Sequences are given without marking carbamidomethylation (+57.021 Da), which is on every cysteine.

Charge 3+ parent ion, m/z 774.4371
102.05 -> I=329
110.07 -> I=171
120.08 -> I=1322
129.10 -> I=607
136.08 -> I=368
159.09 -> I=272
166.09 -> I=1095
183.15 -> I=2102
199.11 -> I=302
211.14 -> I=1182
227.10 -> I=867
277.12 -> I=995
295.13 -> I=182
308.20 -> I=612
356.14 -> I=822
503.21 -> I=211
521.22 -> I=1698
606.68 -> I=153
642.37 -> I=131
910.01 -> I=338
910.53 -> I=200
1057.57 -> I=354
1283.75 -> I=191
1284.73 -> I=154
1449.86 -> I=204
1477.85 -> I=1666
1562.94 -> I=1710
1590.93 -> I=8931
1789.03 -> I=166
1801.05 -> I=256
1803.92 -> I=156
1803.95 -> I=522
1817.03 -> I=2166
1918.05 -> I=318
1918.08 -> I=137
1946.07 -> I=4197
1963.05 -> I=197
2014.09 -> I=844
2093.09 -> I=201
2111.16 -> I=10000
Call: PLPPLPEYGGKVRLGLIPEEF (highly likely, 90%)
Modified residues: none; Molecular formula: C111H173N25O29; Intensity explained: 51%; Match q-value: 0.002
Peak annotations:
102.05 imm E
120.08 imm F
136.08 imm Y
166.09 y1+
183.15 a2+
199.11 int PE-CO
211.14 b2+
227.10 int PE
277.12 y2-H2O+
295.13 y2+
308.20 b3+
356.14 int PEE
503.21 y4-H2O+
521.22 y4+
642.37 y11-NH3++
1283.75 y11-NH3+
1803.95 y16+
2014.09 y18+
2111.16 y19+

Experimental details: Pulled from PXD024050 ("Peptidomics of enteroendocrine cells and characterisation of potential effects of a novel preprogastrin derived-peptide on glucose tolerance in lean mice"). The specimen is from Mus musculus. Digestion protocol: none (no protease). Instrument used: Q Exactive.